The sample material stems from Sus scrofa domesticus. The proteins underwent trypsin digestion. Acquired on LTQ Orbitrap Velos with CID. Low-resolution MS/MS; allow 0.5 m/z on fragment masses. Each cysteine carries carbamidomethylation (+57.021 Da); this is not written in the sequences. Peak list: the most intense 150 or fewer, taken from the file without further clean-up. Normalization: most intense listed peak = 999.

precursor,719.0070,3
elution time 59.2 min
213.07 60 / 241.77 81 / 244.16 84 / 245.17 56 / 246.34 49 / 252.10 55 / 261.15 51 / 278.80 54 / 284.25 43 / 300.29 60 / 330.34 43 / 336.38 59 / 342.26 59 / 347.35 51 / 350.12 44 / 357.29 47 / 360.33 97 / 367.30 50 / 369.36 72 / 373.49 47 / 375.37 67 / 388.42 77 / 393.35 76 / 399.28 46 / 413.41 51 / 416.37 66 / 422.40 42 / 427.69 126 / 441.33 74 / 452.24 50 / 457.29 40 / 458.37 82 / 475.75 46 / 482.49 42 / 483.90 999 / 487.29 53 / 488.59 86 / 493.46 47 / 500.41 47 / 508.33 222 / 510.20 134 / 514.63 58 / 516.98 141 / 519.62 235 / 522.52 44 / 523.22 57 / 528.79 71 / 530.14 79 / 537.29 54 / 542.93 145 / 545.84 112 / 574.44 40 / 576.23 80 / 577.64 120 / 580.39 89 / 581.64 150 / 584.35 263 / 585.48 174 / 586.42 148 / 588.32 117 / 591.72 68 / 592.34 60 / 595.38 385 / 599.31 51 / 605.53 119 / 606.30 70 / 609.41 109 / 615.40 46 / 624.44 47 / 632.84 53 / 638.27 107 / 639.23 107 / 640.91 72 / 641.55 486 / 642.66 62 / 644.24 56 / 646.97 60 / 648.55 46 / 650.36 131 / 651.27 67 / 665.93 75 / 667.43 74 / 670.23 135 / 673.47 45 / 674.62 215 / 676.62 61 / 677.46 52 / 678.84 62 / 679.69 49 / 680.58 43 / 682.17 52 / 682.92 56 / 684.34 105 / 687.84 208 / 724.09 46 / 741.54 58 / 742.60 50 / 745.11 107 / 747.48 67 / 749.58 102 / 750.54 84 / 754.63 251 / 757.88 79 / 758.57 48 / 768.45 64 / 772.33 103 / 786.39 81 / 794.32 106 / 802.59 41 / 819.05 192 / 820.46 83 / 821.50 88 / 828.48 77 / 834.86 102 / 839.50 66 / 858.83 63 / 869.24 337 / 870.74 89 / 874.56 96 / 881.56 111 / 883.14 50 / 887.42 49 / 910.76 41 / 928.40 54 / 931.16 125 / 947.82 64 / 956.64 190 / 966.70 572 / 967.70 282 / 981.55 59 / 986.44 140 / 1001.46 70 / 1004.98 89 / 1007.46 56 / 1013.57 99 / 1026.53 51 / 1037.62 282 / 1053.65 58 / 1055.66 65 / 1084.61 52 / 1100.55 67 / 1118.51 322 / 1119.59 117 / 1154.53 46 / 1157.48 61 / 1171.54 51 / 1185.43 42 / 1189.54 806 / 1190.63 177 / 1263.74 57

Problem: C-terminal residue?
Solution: Lysine, i.e. K.

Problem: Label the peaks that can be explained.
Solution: 244.16 y2-17 or y4^2, 261.15 y2, 360.33 b3, 483.90 y9^2, 519.62 y10^2, 584.35 y5, 595.38 b11^2, 641.55 y6, 642.66 y6 M+1, 745.11 y15^2, 754.63 y7, 768.45 b6, 786.39 b15^2, 834.86 b16^2, 869.24 y8, 966.70 y9, 967.70 y9 M+1, 1004.98 b19^2, 1037.62 y10, 1118.51 b10, 1119.59 b10 M+1, 1189.54 b11, 1190.63 b11 M+1

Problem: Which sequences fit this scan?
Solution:
#1 DEDCFTGHGVAPDIGPIINK | high, 99%

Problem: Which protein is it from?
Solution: Sperm acrosome associated 4 (SPACA4, D5K890), residues 44 to 63.